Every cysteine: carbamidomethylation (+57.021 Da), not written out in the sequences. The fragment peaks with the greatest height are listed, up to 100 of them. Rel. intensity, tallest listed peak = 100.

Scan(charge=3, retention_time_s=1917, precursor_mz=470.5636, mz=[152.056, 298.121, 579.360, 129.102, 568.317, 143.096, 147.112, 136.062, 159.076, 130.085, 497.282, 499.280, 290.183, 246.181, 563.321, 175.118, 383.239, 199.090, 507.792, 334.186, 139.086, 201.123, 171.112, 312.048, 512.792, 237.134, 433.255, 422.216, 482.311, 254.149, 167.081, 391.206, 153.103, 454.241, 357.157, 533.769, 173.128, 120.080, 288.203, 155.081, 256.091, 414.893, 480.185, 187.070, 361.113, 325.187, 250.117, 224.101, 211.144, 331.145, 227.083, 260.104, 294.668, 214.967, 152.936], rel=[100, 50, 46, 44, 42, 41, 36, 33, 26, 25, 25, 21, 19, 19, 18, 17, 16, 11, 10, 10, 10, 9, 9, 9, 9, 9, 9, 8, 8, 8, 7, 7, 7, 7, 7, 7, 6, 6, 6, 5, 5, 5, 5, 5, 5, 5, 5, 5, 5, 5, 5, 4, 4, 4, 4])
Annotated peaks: y1 = 147.112, y2 = 246.181, y3 = 383.239, y4 = 482.311, y5 = 579.360, y5++ = 290.183, y9++ = 507.792, y11+++ = 414.893, y1-H2O = 129.102, y1-NH3 = 130.085, y9-NH3++ = 499.280, b2-H3PO4 = 167.081, b3-H3PO4 = 298.121, b10-H3PO4++ = 533.769, MQA internal = 331.145, VHP internal = 334.186, PMQ internal = 357.157, VHPV internal = 433.255
Suggested sequence: S[Phospho]PMQAVHPVHVK, probability 0.99
Chemical formula: C59H97N18O18PS; Calculated monoisotopic mass: 1408.6687 Da; Share of listed intensity explained: 41%; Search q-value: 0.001; From protein: Forkhead box protein P1 (FOXP1, Q9H334); Residues: 625-636; Protein's organism: Homo sapiens; Precursor neutral mass: 1408.669 Da; Order not shown by the fragments: P2-M3, Q4-H7

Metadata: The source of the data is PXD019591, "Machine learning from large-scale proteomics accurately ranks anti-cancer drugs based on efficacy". organism=Homo sapiens. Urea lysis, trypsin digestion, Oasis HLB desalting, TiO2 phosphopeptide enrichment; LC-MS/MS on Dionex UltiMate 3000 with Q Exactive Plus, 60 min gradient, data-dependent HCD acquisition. Experimental condition: material: cancer cell line. Proteins were proteolysed with trypsin. Mass spectrometer: Q Exactive Plus.